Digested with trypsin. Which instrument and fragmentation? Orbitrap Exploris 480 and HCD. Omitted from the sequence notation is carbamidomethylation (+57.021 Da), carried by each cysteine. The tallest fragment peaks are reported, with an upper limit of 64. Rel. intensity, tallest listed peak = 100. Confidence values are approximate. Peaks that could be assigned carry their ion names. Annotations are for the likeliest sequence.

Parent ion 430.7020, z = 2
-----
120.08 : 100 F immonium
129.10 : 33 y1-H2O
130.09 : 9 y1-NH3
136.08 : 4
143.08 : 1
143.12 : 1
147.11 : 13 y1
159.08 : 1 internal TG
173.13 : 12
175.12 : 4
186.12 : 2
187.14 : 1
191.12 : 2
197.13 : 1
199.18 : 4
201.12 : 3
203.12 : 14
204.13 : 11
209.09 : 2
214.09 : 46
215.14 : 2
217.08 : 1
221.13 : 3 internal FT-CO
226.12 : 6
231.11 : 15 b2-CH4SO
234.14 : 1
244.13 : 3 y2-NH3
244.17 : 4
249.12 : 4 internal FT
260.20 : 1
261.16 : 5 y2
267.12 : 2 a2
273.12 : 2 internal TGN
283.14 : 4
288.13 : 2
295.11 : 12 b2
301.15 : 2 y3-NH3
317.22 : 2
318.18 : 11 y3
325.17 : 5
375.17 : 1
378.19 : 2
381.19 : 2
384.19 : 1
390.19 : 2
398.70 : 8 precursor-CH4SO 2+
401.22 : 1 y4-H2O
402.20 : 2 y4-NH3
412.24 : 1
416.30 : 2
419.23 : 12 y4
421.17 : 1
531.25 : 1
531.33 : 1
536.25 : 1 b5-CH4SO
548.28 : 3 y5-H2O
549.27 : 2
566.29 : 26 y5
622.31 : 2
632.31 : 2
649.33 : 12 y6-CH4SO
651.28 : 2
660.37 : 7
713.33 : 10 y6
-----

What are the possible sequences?
FM(+15.99)FTGNK - 99%

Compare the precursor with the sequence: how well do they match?
By calculation the m/z is 430.7022, which means an error of -0.4 ppm.

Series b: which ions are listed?
b2.

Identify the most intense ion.
Identity of m/z 120.08: F immonium - the immonium ion of phenylalanine.

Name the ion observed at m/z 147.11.
The identity of the m/z 147.11 peak is y1: the last residue (K), charge 1+.